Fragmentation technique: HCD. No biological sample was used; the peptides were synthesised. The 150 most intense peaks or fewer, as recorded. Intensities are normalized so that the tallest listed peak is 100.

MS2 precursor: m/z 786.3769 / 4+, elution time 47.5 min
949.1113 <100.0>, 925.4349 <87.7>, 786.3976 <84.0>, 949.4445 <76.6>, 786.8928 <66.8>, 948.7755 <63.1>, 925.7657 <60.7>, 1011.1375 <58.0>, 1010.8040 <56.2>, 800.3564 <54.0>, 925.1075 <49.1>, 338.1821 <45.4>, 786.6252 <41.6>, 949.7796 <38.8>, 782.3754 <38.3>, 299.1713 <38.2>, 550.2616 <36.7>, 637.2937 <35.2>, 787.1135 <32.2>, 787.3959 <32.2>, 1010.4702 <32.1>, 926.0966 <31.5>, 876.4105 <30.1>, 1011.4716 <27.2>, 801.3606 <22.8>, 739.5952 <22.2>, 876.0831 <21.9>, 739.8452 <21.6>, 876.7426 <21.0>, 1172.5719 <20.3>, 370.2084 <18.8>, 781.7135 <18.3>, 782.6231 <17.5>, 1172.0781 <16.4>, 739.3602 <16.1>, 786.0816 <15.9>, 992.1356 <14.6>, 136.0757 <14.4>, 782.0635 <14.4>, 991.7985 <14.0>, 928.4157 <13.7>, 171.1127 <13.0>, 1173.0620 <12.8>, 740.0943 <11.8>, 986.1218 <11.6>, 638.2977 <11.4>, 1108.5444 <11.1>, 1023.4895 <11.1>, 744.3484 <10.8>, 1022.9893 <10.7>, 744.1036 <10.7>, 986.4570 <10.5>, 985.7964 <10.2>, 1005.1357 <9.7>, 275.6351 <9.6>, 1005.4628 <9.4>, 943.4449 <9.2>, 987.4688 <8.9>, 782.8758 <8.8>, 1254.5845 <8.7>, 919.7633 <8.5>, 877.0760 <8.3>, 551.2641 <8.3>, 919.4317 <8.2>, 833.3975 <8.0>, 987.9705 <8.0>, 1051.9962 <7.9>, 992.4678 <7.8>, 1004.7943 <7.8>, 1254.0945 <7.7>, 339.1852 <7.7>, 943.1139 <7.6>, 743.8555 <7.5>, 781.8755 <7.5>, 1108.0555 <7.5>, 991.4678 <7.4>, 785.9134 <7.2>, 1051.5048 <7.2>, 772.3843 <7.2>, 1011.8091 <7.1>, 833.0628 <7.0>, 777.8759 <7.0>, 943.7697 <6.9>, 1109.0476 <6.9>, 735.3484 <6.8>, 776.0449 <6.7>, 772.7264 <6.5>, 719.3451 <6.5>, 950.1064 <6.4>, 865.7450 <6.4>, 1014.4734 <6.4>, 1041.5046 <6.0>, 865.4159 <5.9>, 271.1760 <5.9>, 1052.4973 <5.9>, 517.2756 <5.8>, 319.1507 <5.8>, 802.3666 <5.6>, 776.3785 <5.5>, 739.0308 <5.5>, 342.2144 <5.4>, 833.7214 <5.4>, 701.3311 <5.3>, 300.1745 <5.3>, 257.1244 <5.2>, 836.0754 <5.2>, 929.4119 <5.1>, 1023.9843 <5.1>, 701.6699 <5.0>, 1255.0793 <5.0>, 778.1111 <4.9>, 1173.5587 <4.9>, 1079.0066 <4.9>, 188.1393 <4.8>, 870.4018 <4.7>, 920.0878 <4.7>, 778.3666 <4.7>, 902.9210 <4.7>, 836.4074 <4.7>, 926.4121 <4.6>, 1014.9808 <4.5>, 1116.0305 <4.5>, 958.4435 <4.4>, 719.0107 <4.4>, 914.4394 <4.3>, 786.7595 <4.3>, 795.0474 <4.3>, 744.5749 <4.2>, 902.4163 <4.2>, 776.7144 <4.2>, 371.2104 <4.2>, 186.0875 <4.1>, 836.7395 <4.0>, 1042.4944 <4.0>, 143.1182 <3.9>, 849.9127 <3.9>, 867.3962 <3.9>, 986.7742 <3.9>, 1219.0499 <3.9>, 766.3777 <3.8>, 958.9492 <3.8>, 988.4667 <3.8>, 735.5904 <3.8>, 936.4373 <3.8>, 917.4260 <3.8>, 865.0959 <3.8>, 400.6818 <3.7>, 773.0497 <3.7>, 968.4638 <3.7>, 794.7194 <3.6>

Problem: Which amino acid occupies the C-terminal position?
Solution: Arginine [R].

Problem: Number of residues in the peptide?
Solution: 27 amino acid residues.

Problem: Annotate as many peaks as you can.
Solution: 338.1821 y2, 550.2616 y4, 275.6351 y4++, 637.2937 y5, 319.1507 y5++, 800.3564 y6, 400.6818 y6++, 928.4157 y7, 1041.5046 y8, 968.4638 y16++, 794.7194 y20+++, 833.0628 y21+++, 876.0831 y22+++, 925.1075 y23+++, 948.7755 y24+++, 991.4678 y25+++, 743.8555 y25++++, 1010.4702 y26+++, 171.1127 b2, 299.1713 b3, 370.2084 b4, 517.2756 b5, 1051.5048 b19++, 1108.0555 b20++, 739.0308 b20+++, 1172.0781 b21++, 781.7135 b21+++, 836.0754 b22+++, 1042.4944 b19-H2O++, 143.1182 a2, 271.1760 a3, 342.2144 a4, 781.8755 p-H2O++++, 186.0875 GQ internal, 257.1244 GQA internal, 136.0757 immonium Y, 300.1745 b3 isotope, 339.1852 y2 isotope, 371.2104 b4 isotope, 551.2641 y4 isotope, 638.2977 y5 isotope, 744.1036 y25++++ isotope, 744.3484 y25++++ 2nd isotope, 795.0474 y20+++ isotope, 801.3606 y6 isotope, 802.3666 y6 2nd isotope, 833.3975 y21+++ isotope, 836.4074 b22+++ isotope, 836.7395 b22+++ 2nd isotope, 876.4105 y22+++ isotope, 876.7426 y22+++ 2nd isotope, 877.0760 y22+++ 3rd isotope, 925.4349 y23+++ isotope, 925.7657 y23+++ 2nd isotope, 926.0966 y23+++ 3rd isotope, 929.4119 y7 isotope, 949.1113 y24+++ isotope, 949.4445 y24+++ 2nd isotope, 949.7796 y24+++ 3rd isotope, 991.7985 y25+++ isotope, 992.1356 y25+++ 2nd isotope, 992.4678 y25+++ 3rd isotope, 1010.8040 y26+++ isotope, 1011.1375 y26+++ 2nd isotope, 1011.4716 y26+++ 3rd isotope, 1172.5719 b21++ isotope

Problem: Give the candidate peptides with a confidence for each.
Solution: LGQAFEDAFEVLRQHSTGDLQYSPDYR 0.99